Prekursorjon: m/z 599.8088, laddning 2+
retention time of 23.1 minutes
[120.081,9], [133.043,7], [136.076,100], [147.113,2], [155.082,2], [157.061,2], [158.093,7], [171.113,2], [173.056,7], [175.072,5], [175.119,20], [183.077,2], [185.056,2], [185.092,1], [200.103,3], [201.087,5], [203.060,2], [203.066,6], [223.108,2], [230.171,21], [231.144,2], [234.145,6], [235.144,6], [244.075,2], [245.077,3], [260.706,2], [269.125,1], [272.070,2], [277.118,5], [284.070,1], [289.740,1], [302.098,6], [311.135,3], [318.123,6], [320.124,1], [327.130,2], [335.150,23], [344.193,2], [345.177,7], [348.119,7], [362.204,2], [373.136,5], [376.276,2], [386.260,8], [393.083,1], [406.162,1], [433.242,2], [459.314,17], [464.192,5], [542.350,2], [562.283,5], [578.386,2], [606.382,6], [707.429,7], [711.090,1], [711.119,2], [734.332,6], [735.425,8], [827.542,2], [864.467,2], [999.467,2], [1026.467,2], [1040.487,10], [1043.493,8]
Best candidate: TK(+229.16)FEEC(+57.02)R, probability 95%
Molecular formula: C48[13C]4H84N13[15N]O16S
Monoisotopic mass: 1197.6015 Da
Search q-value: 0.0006
Protein: Ran-specific GTPase-activating protein (Ranbp1, P34022)
Position in protein: 153-159
Protein's organism: Mus musculus
What each peak is:
175.12: y1
335.15: y2
464.19: y3
459.31: b2
606.38: b3
735.43: b4
864.47: b5
158.09: y1-NH3
318.12: y2-NH3
578.39: a3
707.43: a4
406.16: internal-FEE
120.08: imm. F
133.04: imm. C(cam)
230.17: cleaved tag

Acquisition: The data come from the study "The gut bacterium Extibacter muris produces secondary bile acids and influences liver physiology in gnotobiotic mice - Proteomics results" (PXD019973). This one is from Mus musculus. Conditions of this sample: material: liver. For digestion, trypsin was used. The measurements were made on Q Exactive HF.